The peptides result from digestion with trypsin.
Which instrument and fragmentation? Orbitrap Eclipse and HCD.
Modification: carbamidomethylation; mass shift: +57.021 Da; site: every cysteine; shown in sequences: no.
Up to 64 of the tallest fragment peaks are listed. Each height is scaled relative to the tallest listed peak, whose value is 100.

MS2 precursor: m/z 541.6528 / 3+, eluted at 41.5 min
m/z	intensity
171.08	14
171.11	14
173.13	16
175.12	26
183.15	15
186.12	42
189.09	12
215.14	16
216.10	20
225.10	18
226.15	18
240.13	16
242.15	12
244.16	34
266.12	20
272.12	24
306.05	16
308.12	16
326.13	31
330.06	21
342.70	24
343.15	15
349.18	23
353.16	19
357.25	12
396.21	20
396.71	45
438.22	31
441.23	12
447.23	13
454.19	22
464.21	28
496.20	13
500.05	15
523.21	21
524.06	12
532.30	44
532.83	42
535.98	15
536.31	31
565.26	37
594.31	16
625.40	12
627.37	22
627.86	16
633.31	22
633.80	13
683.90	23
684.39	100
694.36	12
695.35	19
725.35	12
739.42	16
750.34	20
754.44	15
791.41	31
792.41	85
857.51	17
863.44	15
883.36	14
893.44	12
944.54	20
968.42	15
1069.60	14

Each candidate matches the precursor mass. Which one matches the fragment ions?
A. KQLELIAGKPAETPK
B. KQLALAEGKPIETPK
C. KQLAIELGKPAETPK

B. Number of matched b and y ions: 3 for A, 8 for B and 4 for C.

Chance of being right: 99%
Fragment annotation: 226.15 y2-H2O; 240.13 b2-NH3; 244.16 y2; 342.70 y6 2+; 441.23 internal-PIET; 535.98 precursor-NH3 3+; 625.40 b6; 627.37 y12 2+; 683.90 y13 2+; 684.39 y6; 739.42 y14-NH3 2+; 754.44 b7; 1069.60 y10